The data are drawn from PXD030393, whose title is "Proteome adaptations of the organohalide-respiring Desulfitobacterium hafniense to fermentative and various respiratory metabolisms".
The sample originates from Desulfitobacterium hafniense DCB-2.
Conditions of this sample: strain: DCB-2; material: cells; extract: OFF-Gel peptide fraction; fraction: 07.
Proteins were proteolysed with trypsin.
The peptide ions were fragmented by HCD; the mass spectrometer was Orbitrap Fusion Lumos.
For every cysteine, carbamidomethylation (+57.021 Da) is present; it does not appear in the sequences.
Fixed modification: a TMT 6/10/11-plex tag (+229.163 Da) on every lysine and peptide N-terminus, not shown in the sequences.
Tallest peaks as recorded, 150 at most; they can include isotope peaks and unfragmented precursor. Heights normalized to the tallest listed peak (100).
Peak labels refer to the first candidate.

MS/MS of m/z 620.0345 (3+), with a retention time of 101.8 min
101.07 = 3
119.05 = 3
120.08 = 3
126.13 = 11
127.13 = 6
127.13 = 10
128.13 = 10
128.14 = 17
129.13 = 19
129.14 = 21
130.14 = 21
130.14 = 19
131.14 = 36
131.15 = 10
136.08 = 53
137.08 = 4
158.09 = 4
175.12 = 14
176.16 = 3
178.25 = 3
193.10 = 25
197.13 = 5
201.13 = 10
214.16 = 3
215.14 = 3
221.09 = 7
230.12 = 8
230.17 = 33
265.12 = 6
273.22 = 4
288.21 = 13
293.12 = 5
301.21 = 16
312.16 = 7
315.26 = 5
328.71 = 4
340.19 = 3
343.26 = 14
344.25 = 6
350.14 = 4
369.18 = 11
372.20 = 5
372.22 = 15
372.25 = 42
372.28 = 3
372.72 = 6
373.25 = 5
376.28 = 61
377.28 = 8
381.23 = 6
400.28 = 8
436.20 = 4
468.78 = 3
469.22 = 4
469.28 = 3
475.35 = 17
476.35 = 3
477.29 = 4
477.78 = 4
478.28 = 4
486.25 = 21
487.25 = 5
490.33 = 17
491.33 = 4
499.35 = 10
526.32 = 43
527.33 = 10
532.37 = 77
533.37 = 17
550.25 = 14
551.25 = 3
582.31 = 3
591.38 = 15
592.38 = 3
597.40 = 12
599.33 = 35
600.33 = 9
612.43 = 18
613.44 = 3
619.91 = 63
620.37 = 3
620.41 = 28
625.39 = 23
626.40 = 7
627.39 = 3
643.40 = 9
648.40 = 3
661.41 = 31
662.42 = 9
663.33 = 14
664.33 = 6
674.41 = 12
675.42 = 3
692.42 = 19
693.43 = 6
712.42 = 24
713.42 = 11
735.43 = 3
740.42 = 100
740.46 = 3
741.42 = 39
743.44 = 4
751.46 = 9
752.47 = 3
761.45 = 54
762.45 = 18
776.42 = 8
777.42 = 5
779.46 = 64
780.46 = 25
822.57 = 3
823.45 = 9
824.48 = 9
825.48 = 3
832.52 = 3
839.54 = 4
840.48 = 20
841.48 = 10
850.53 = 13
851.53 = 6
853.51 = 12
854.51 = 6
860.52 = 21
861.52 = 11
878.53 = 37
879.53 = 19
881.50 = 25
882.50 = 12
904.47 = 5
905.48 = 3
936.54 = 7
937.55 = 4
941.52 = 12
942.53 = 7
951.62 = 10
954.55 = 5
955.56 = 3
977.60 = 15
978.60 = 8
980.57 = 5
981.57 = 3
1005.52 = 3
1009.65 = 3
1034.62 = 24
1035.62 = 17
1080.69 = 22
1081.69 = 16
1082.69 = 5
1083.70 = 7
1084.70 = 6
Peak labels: 376.28 y1 | 475.35 y2 | 532.37 y3 | 661.41 y4 | 824.48 y5 | 881.50 y6 | 980.57 y7 | 343.26 b1 | 490.33 b2 | 591.38 b3 | 692.42 b4 | 779.46 b5 | 878.53 b6 | 977.60 b7 | 1034.62 b8 | 643.40 y4-H2O | 674.41 b4-H2O | 761.45 b5-H2O | 860.52 b6-H2O | 315.26 a1 | 751.46 a5 | 850.53 a6 | 193.10 internal GY-CO | 221.09 internal GY | 265.12 internal YE-CO | 293.12 internal YE | 350.14 internal GYE | 120.08 F immonium | 136.08 Y immonium | 230.17 tag ion | 126.13 reporter | 127.13 reporter | 127.13 reporter | 128.13 reporter | 128.14 reporter | 129.13 reporter | 129.14 reporter | 130.14 reporter | 130.14 reporter | 131.14 reporter | 131.15 reporter | 137.08 Y immonium+i | 377.28 y1+i | 476.35 y2+i | 491.33 b2+i | 533.37 y3+i | 592.38 b3+i | 662.42 y4+i | 675.42 b4-H2O+i | 693.43 b4+i | 752.47 a5+i | 762.45 b5-H2O+i | 780.46 b5+i | 825.48 y5+i | 851.53 a6+i | 861.52 b6-H2O+i | 879.53 b6+i | 882.50 y6+i | 978.60 b7+i | 981.57 y7+i | 1035.62 b8+i
Best match: LFTTSVVGYEGVK, 99%
Theoretical neutral mass: 1857.0653 Da
Intensity explained: 52%
Bond coverage: 12 of 12
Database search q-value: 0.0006
Organism: Desulfitobacterium hafniense
Neutral mass: 1857.082 Da
Stretches of unproven order: none